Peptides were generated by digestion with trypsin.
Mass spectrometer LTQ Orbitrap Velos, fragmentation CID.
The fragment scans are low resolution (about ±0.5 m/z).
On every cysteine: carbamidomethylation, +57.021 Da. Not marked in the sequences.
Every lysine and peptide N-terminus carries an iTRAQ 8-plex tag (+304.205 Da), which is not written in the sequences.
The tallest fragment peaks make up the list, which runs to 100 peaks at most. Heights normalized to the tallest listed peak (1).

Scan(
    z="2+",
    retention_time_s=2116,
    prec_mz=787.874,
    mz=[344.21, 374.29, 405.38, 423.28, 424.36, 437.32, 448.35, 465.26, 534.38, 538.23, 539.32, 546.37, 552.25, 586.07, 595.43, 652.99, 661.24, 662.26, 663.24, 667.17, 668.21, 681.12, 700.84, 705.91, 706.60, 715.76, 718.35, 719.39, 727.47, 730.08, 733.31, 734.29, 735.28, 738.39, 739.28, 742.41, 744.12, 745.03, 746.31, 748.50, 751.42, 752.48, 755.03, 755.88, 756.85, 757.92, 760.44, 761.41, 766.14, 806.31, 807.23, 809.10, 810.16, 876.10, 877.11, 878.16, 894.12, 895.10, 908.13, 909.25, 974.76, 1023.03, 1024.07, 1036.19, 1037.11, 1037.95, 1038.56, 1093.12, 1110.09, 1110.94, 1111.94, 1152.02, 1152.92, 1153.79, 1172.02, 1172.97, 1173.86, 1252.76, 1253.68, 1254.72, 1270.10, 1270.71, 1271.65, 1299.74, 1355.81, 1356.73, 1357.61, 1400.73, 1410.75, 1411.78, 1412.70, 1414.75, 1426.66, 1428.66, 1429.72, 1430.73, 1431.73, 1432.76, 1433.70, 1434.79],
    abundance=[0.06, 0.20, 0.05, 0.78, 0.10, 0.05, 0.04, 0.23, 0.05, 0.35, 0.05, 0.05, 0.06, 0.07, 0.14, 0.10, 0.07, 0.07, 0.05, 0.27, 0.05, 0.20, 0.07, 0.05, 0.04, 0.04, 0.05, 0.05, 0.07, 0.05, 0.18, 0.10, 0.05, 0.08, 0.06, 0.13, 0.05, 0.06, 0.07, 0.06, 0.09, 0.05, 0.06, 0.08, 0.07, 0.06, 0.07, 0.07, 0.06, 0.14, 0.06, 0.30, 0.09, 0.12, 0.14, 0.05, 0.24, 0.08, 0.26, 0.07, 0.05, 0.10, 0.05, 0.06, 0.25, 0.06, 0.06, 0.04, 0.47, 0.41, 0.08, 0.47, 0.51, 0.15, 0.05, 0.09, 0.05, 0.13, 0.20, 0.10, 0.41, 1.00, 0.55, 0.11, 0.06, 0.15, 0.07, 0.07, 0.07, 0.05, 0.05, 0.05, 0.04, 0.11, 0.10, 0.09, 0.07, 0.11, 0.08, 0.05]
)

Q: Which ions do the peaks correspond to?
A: y3 +FTR at 423.28 | y4 +D at 538.23 | y5 +E at 667.17 | y6 +V at 766.14 | y7 +Q at 894.12 | y9 +SE at 1110.09 | b1 +C at 465.26 | b2 +S at 552.25 | b3 +E at 681.12 | b4 +Q at 809.10 | b5 +V at 908.13 | b6 +E at 1037.11 | a3 at 652.99 | y3 M+1 at 424.36 | y4 M+1 at 539.32 | y5 M+1 at 668.21 | b4 M+1 at 810.16 | y7 M+1 at 895.10 | b5 M+1 at 909.25 | b6 M+1 at 1037.95 | y9 M+1 at 1110.94

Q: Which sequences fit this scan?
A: CSEQVEDFTR - 99%

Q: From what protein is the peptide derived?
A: C-x(9)-C motif containing 1 (Cmc1, D3ZTN2, Rattus norvegicus), residues 138 to 147.

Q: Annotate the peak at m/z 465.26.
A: The m/z 465.26 peak is b1, meaning the first residue (C), charge 1+.

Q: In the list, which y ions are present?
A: y3, y4, y5, y6, y7 and y9.